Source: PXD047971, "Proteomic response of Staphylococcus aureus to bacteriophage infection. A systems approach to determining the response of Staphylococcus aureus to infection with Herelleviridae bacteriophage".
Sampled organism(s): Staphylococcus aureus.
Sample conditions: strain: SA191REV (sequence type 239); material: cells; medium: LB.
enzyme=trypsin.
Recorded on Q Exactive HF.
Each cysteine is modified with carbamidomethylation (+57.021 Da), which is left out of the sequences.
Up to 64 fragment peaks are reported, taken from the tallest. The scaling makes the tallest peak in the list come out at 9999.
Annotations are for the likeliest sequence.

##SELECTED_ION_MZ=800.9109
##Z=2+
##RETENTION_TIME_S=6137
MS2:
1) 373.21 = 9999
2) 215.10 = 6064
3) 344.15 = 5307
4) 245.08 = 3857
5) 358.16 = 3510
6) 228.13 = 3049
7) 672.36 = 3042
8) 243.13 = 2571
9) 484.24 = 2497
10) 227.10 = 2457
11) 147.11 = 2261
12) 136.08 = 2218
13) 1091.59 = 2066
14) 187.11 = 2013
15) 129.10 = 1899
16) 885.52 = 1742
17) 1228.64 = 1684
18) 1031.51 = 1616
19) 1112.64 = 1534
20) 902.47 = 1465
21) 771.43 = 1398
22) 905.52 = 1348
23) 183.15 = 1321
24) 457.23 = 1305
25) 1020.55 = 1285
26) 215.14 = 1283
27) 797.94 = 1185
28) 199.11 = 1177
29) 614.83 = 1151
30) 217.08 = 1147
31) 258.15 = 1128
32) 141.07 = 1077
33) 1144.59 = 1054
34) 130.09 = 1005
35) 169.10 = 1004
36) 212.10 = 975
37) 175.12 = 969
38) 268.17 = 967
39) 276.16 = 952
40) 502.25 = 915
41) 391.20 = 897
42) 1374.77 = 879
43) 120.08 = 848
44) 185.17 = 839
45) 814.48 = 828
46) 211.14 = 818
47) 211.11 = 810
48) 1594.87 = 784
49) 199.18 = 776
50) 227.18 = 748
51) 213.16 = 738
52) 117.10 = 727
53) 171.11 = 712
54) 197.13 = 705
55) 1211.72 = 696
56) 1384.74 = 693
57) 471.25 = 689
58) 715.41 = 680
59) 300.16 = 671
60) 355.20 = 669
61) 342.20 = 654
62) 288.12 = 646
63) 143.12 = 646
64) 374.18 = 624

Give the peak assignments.
373.21 y3, 215.10 b2, 344.15 b3, 245.08 internal-DE, 358.16 internal-DEL, 672.36 y6, 243.13 internal-EL, 484.24 y4-H2O, 227.10 internal-EP, 147.11 y1, 187.11 a2, 129.10 y1-H2O, 1031.51 y9, 902.47 y8, 771.43 y7, 457.23 b4, 215.14 internal-EL-CO, 199.11 internal-EP-CO, 217.08 internal-DE-CO, 258.15 y2-H2O, 1144.59 y10, 130.09 y1-NH3, 276.16 y2, 502.25 y4, 199.18 internal-LL-CO, 227.18 internal-LL, 171.11 internal-GL, 471.25 internal-DELL, 300.16 internal-GLE, 355.20 y3-H2O, 143.12 internal-GL-CO, 374.18 internal-LEM

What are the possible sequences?
VDELLEMVGLEPEK (near certain, 99%)

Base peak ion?
m/z 373.21 represents y3, namely the last 3 residues (PEK), charge 1+.

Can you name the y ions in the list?
y1, y2, y3, y4, y6, y7, y8, y9 and y10.

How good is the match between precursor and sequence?
Calc. m/z 800.9106, error +0.4 ppm.